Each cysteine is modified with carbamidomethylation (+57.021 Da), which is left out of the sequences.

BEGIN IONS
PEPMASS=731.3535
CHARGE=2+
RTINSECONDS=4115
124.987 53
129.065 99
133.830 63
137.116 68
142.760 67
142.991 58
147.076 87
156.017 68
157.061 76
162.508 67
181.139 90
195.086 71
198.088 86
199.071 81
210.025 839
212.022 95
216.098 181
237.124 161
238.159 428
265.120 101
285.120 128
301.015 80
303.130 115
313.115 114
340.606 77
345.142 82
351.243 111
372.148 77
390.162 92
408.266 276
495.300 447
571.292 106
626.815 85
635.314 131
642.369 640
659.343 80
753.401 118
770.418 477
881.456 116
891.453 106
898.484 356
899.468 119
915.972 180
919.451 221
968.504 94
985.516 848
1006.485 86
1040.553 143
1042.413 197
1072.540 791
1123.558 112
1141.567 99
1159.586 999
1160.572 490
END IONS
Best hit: SSQSSSQQFSGIGR[Label:13C(6)]
Confidence in the match: 99%
Runners-up: none close
Molecular formula: C52[13C]6H94N20O24
Calculated monoisotopic mass: 1460.6951 Da
Error: -1.8 ppm
Intensity explained: 63%
Cleavages seen: 11 of 13
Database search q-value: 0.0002
Peak labels:
y1 181.139
y2 238.159
y3 351.243
y4 408.266
y5 495.300
y6 642.369
y7 770.418
y8 898.484
y9 985.516
y10 1072.540
y11 1159.586
b3 303.130
b4 390.162
y7-NH3 753.401
y8-NH3 881.456
y9-NH3 968.504
y11-H2O 1141.567
y11-H2O(2+) 571.292
y12-H2O(2+) 635.314
b2-H2O 157.061
b3-H2O 285.120
b4-H2O 372.148
a2 147.076
internal SQ-H2O 198.088
internal SQ 216.098

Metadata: Biological source: Homo sapiens. Protein cleavage by trypsin. Mass spectrometer: Orbitrap Fusion. Fragmentation method: HCD.